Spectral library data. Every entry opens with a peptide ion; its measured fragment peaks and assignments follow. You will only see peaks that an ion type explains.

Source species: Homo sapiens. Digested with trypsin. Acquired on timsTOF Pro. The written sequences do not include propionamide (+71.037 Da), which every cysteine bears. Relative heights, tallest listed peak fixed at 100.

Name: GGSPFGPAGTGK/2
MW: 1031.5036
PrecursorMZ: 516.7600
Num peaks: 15
305.182 4 y3
362.206 13 y4
407.216 3 y9-H2O++
416.222 43 y9++
428.189 2 b5-H2O
450.731 10 y10-H2O++
503.227 5 b6
507.752 3 prec-H2O++
530.291 29 y6
569.307 5 y7-H2O
587.315 100 y7
716.372 6 y8-H2O
734.380 57 y8
831.434 30 y9
918.476 3 y10
Confidence in the match: almost certain, 99%

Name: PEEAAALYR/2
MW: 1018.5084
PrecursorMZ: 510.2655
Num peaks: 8
356.145 17 b3
427.182 12 b4
593.339 30 y5
664.381 35 y6
775.417 8 y7-H2O
793.420 100 y7
922.462 53 y8
923.470 54 y8 iso1
Confidence in the match: almost certain, 99%

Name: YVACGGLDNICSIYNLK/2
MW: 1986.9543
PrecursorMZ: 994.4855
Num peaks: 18
334.179 26 b3
374.239 20 y3
480.229 19 a4
508.224 32 b4
537.304 100 y4
565.247 16 b5
650.386 23 y5
735.351 37 b7
737.419 39 y6
827.900 22 y14++
828.401 42 y14++ iso1
850.374 26 b8
863.422 34 y15++
911.466 44 y7
1077.506 18 b10
1138.591 17 y9
1253.620 33 y10
1480.743 29 y13
Confidence in the match: almost certain, 99%

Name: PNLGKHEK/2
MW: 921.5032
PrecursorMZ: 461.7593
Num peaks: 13
325.190 25 b3
413.214 89 y3
413.236 31 y7++
453.250 54 prec-NH3++
493.283 38 b5-NH3
510.305 61 b5
598.330 96 y5
629.356 25 b6-H2O
693.396 39 y6-H2O
711.412 100 y6
759.369 21 b7-NH3
808.425 29 y7-NH3
825.464 99 y7
Confidence in the match: highly likely, 95%

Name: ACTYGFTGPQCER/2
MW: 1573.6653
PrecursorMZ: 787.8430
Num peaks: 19
246.093 10 b2
329.129 19 b3-H2O
478.212 14 y3
549.214 6 b5-H2O
605.767 6 y10-H2O++
606.266 10 y4
656.294 10 y11-H2O++
665.301 7 y11++
686.291 8 y5-NH3
703.320 40 y5
714.290 5 b6
760.343 100 y6
815.343 12 b7
861.390 74 y7
1008.459 24 y8
1065.480 64 y9
1228.541 50 y10
1329.588 24 y11
1330.590 28 y11 iso1
Confidence in the match: almost certain, 99%